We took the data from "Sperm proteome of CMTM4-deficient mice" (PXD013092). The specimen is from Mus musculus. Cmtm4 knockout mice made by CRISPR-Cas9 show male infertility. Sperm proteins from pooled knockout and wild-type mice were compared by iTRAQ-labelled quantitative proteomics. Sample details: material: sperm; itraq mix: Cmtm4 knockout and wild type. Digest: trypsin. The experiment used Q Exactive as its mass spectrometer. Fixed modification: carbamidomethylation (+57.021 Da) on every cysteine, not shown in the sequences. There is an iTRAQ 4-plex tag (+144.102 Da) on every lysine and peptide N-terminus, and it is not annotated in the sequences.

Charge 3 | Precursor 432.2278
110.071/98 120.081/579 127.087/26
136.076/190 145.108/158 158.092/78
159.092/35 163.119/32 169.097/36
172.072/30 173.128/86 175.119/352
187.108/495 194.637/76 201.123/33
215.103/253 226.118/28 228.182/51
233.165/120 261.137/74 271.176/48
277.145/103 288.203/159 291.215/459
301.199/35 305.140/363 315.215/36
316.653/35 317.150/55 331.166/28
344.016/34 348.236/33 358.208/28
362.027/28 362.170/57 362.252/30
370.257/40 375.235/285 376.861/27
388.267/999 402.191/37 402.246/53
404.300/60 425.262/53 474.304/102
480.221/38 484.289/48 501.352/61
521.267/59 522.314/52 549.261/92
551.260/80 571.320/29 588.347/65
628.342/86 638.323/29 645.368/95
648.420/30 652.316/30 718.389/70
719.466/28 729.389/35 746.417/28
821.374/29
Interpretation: CPFTGNVSIR (prob. 0.99)
Chemical formula: C53[13C]3H91N16[15N]O16S; Monoisotopic mass: 1293.6621 Da; Mass error: -0.4 ppm; Intensity explained: 40%; Backbone bonds with an ion: 9 of 9; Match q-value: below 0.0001
Peak identities: immonium F (120.08); cleaved tag (145.11); y(1)-NH3 (158.09); y(1) (175.12); y(2)-NH3 (271.18); a(1) (277.15); y(2) (288.20); b(1) (305.14); y(3)-NH3 (358.21); y(3) (375.24); b(2) (402.19); y(4) (474.30); a(3) (521.27); b(3) (549.26); y(5)-NH3 (571.32); y(5) (588.35); y(6)-NH3 (628.34); y(6) (645.37); y(7)-NH3 (729.39); y(7) (746.42); b(6) (821.37)